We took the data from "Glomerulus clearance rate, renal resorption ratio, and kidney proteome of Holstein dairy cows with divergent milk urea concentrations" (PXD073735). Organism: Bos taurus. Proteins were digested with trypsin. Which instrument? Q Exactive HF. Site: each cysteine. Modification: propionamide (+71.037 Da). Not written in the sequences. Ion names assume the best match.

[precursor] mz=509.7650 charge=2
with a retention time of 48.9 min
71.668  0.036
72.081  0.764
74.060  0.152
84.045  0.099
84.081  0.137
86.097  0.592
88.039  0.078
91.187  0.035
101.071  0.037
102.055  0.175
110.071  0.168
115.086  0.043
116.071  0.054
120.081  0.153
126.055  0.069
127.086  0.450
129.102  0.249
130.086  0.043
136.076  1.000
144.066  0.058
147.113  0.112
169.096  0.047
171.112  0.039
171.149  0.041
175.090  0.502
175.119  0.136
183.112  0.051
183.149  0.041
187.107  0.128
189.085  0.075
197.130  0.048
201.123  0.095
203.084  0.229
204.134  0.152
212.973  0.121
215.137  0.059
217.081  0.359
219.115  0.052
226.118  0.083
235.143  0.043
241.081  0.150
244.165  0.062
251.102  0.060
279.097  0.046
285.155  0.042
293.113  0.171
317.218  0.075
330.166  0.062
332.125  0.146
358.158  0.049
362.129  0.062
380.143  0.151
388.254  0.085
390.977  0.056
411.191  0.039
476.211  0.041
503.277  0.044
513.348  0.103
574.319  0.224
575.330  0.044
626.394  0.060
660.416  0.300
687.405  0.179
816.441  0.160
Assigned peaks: y1 147.113; y2 204.134; y3 317.218; y4 388.254; y5 503.277; y6 574.319; y7 687.405; y8 816.441; b2 203.084; b3 332.125; y1-H2O 129.102; y1-NH3 130.086; y2-NH3 187.107; a2 175.090; Imm-E-H2O 84.045; Imm-K-NH3 84.081; Imm-L/I 86.097; Imm-D 88.039; Imm-E 102.055
Candidates:
- AMEIADALGK [0.99]
Modifications: none; Elemental formula: C43H75N11O15S; Cleavages seen: 8 of 9; Observed mass: 1017.515 Da; Order taken from the database: A1-M2